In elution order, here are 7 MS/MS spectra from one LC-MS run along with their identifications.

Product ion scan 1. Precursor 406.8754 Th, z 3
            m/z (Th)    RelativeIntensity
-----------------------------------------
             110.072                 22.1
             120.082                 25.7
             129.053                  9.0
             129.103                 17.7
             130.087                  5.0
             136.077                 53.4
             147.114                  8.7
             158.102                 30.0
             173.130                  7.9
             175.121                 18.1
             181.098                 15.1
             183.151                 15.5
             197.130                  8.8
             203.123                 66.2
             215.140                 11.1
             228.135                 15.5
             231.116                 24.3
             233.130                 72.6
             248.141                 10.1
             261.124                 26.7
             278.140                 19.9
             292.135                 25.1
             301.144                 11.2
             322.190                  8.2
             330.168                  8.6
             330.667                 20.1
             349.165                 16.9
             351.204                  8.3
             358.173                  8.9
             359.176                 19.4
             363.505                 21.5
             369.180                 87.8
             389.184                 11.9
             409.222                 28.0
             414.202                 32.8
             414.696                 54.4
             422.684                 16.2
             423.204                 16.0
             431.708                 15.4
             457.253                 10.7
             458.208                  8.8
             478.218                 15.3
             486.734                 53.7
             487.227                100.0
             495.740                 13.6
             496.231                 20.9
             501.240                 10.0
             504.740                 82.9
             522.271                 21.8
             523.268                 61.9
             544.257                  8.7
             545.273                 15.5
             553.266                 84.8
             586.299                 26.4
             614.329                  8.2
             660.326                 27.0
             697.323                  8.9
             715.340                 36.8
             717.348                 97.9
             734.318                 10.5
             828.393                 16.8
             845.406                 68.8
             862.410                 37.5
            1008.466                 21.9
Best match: LPYQGHNSFR, 99%
Order not fixed by the main ion series: none
Fragment annotation: y1 at 175.121, y2 at 322.190, y3 at 409.222, y4 at 523.268, y5 at 660.326, y5^2 at 330.667, y6 at 717.348, y6^2 at 359.176, y7 at 845.406, y7^2 at 423.204, y8 at 1008.466, y8^2 at 504.740, y9^2 at 553.266, y9^3 at 369.180, y7-H2O^2 at 414.202, y7-NH3^2 at 414.696, y8-NH3^2 at 496.231, y9-H2O^2 at 544.257, a2 at 183.151, PY-CO internal at 233.130, PY internal at 261.124, PYQ internal at 389.184, imm. H at 110.072, imm. F at 120.082, imm. Y at 136.077

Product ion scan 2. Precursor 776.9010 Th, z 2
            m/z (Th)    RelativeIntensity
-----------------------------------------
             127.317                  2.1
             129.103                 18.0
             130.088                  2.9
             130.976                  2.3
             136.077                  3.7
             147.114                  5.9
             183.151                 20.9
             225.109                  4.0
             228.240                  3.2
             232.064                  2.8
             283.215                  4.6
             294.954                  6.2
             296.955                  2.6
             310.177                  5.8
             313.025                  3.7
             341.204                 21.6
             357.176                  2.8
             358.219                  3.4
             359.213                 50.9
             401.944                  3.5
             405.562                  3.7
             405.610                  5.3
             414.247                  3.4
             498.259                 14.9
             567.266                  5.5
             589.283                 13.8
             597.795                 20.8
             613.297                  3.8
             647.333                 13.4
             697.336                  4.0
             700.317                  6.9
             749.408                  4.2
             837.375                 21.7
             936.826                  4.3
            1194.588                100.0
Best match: KMVPFLHSDSTYK, 99%
Order not fixed by the main ion series: K1-M2, P4-L6, S8-D9, S10-T11
Fragment annotation: y1 at 147.114, y2 at 310.177, y4 at 498.259, y6 at 700.317, y7 at 837.375, y10 at 1194.588, y10^2 at 597.795, y11^2 at 647.333, b3 at 359.213, y1-H2O at 129.103, y1-NH3 at 130.088, y10-NH3^2 at 589.283, b3-H2O at 341.204, PFLHSD internal at 697.336, imm. Y at 136.077

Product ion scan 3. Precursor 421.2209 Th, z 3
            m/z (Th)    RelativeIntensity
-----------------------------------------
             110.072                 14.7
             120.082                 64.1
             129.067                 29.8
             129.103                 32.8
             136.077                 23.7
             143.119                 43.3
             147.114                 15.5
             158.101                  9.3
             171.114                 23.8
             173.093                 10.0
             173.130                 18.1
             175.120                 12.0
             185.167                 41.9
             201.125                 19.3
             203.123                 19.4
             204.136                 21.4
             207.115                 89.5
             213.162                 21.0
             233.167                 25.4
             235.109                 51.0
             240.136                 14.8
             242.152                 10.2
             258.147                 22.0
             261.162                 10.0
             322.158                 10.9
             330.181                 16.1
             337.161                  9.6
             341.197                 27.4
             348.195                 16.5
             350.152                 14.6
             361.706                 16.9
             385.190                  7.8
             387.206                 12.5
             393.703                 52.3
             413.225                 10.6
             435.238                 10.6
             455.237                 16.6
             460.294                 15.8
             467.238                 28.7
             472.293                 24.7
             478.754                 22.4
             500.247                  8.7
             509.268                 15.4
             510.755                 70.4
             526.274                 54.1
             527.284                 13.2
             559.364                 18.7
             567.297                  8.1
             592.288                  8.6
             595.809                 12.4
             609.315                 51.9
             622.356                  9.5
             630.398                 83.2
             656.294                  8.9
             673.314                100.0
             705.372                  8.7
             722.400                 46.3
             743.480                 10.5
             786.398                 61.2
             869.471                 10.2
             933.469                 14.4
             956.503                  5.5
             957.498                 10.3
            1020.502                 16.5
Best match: AGLSFIM[Oxidation]ANHGK, 99%
Order not fixed by the main ion series: none
Fragment annotation: y1 at 147.114, y2 at 204.136, y3 at 341.197, y4 at 455.237, y5 at 526.274, y6 at 673.314, y6^2 at 337.161, y7 at 786.398, y7^2 at 393.703, y8 at 933.469, y8^2 at 467.238, y9 at 1020.502, y9^2 at 510.755, y10^2 at 567.297, y11^2 at 595.809, b2 at 129.067, b3 at 242.152, y1-H2O at 129.103, y6-CH4SO at 609.315, y6-NH3 at 656.294, y7-CH4SO at 722.400, y7-CH4SO^2 at 361.706, y7-NH3^2 at 385.190, y8-CH4SO at 869.471, y8-CH4SO^2 at 435.238, y9-CH4SO at 956.503, y9-CH4SO^2 at 478.754, GL-CO internal at 143.119, GL internal at 171.114, LS-CO internal at 173.130, LS internal at 201.125, SF-CO internal at 207.115, FI-CO internal at 233.167, SF internal at 235.109, GLS-H2O internal at 240.136, GLS internal at 258.147, FI internal at 261.162, LSF-H2O internal at 330.181, LSF internal at 348.195, imm. H at 110.072, imm. F at 120.082

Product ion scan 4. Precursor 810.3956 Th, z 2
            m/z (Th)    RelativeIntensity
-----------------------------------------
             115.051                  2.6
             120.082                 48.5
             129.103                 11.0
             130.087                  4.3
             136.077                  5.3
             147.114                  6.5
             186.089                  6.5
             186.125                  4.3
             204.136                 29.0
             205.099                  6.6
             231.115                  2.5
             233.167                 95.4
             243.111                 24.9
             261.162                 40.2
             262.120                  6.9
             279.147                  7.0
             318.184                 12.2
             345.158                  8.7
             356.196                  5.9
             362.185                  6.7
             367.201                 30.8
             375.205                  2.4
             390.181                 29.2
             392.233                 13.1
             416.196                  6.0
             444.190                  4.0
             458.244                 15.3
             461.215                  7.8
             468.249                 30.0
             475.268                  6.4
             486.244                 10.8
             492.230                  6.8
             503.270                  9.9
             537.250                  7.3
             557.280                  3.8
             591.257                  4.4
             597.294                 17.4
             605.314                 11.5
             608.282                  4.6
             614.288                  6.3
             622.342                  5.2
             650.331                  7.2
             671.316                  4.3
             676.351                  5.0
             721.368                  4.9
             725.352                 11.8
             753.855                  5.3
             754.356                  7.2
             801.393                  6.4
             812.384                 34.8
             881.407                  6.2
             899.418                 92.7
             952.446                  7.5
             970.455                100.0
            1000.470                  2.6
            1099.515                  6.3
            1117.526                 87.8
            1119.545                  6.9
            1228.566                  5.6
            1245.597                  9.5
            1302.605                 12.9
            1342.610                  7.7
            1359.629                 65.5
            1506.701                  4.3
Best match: LFGGQFASSQETYGK, 99%
Order not fixed by the main ion series: none
Fragment annotation: y1 at 147.114, y2 at 204.136, y3 at 367.201, y4 at 468.249, y5 at 597.294, y6 at 725.352, y7 at 812.384, y8 at 899.418, y9 at 970.455, y10 at 1117.526, y12 at 1302.605, y13 at 1359.629, y14 at 1506.701, y14^2 at 753.855, b2 at 261.162, b3 at 318.184, b4 at 375.205, b5 at 503.270, b6 at 650.331, b7 at 721.368, y1-H2O at 129.103, y1-NH3 at 130.087, y2-H2O at 186.125, y8-H2O at 881.407, y9-H2O at 952.446, y10-H2O at 1099.515, y11-NH3 at 1228.566, y11-H2O^2 at 614.288, y13-NH3 at 1342.610, y13-H2O^2 at 671.316, b5-NH3 at 486.244, a2 at 233.167, a5 at 475.268, a6 at 622.342, parent-H2O^2 at 801.393, GG internal at 115.051, GQ internal at 186.089, FG internal at 205.099, GGQ internal at 243.111, FGG internal at 262.120, FGGQ internal at 390.181, imm. F at 120.082, imm. Y at 136.077, y14^2 13C at 754.356

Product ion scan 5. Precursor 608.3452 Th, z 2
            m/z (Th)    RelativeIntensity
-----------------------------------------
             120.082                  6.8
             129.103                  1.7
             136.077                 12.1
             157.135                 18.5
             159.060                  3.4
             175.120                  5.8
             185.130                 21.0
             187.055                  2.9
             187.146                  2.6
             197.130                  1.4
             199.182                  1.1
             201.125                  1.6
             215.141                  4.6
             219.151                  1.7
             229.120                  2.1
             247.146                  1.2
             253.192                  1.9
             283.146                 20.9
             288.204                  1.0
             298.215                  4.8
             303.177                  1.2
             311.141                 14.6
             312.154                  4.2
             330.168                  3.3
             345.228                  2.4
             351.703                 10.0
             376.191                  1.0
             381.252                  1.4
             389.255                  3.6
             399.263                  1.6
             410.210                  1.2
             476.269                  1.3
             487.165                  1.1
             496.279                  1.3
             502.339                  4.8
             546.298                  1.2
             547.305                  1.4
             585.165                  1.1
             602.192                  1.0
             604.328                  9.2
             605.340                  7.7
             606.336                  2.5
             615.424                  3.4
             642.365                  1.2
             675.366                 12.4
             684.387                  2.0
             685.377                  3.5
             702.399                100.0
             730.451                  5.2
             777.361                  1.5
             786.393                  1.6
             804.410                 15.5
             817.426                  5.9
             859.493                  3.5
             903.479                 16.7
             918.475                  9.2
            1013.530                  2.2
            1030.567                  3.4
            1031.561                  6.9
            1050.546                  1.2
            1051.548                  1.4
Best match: AIITDPPYGIR, 99%
Order not fixed by the main ion series: A1-I2, P7-Y8
Fragment annotation: y1 at 175.120, y2 at 288.204, y3 at 345.228, y5 at 605.340, y5^2 at 303.177, y6 at 702.399, y6^2 at 351.703, y7 at 817.426, y8 at 918.475, y9 at 1031.561, b2 at 185.130, b3 at 298.215, b4 at 399.263, y6-NH3 at 685.377, b4-H2O at 381.252, b5-H2O at 496.279, a2 at 157.135, IT-CO internal at 187.146, IT-H2O internal at 197.130, IT internal at 215.141, ITD internal at 330.168, imm. Y at 136.077

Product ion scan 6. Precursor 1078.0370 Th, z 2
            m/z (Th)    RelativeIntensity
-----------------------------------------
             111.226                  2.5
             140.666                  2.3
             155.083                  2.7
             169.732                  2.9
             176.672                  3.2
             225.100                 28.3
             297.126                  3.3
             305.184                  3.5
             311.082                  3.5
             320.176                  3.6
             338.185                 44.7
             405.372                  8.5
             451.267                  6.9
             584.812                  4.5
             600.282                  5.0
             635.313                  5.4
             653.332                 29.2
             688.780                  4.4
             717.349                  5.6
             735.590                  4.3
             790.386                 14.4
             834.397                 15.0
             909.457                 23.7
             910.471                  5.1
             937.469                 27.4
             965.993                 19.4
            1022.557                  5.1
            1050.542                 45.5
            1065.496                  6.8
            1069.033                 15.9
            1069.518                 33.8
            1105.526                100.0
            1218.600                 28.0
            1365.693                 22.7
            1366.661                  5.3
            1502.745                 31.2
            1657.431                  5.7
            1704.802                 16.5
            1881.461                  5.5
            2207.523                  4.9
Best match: SHLLSDHFLPYQGHNSFR, 90%
Order not fixed by the main ion series: S1-H2, S5-D6, P10-Q12, G13-R18
Fragment annotation: y6 at 717.349, y9 at 1105.526, y10 at 1218.600, y11 at 1365.693, y12 at 1502.745, y14 at 1704.802, y15^2 at 909.457, y16^2 at 965.993, b2 at 225.100, b3 at 338.185, b4 at 451.267, b6 at 653.332, b7 at 790.386, b8 at 937.469, b9 at 1050.542, b3-H2O at 320.176, b6-H2O at 635.313, a9 at 1022.557, parent-H2O^2 at 1069.033, parent-NH3^2 at 1069.518

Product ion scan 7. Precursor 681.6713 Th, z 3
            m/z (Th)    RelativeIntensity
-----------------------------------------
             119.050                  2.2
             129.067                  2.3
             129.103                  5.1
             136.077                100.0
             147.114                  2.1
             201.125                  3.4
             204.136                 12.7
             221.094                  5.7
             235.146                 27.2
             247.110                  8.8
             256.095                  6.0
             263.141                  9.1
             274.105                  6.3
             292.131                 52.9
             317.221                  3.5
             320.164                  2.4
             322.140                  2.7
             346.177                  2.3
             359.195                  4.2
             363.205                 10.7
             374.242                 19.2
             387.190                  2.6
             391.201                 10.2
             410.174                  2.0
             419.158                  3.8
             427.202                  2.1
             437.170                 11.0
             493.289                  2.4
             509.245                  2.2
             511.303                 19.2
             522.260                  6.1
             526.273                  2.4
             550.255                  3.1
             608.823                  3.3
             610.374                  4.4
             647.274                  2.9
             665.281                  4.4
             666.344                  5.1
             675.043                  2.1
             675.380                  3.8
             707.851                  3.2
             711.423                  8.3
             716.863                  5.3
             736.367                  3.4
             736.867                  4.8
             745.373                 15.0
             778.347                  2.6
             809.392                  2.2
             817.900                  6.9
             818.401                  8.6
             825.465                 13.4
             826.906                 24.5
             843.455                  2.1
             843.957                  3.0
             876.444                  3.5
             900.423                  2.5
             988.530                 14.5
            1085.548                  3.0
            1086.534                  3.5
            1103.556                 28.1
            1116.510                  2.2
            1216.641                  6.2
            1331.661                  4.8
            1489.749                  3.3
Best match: GAYVYGTDIDYNTVHGLGK, 99%
Order not fixed by the main ion series: G1-A2
Fragment annotation: y1 at 147.114, y2 at 204.136, y3 at 317.221, y4 at 374.242, y5 at 511.303, y6 at 610.374, y7 at 711.423, y8 at 825.465, y9 at 988.530, y10 at 1103.556, y11 at 1216.641, y11^2 at 608.823, y12 at 1331.661, y12^2 at 666.344, y13^2 at 716.863, y14 at 1489.749, y14^2 at 745.373, y15^2 at 826.906, y16^2 at 876.444, b2 at 129.067, b3 at 292.131, b4 at 391.201, y1-H2O at 129.103, y10-H2O at 1085.548, y10-NH3 at 1086.534, y13-H2O^2 at 707.851, y14-H2O^2 at 736.367, y14-NH3^2 at 736.867, y15-H2O^2 at 817.900, y15-NH3^2 at 818.401, a4 at 363.205, TV internal at 201.125, YG internal at 221.094, YV-CO internal at 235.146, GTD-H2O internal at 256.095, YV internal at 263.141, GTD internal at 274.105, VYG internal at 320.164, YGT internal at 322.140, GTDI internal at 387.190, YGTD internal at 437.170, imm. Y at 136.077

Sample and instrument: The sample analysed here came from Homo sapiens. Fragmentation method: HCD.